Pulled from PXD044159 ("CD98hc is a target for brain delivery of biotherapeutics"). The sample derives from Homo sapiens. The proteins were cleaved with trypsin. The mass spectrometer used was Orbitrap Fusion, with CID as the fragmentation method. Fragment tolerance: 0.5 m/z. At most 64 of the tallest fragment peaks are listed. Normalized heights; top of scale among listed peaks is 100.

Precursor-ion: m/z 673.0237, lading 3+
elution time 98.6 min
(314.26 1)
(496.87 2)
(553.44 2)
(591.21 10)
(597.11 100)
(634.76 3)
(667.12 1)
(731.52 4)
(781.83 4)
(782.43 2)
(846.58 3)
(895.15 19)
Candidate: DLPETLNELHLDHNK[TMT6plex]
Probability: 99%
Molecular formula: C85[13C]4H142N23[15N]O29
Monoisotopic mass: 2016.0479 Da
Error: +0.7 ppm
Share of listed intensity explained: 94%
Backbone bonds with an ion: 5 of 14
Source protein: Biglycan (BGN, P21810)
Residues: 226-240
Identified fragments:
y10 2+ 731.52
y11 2+ 781.83
y12 2+ 846.58
y13 2+ 895.15
y13 3+ 597.11
y14 3+ 634.76
y13-H2O 3+ 591.21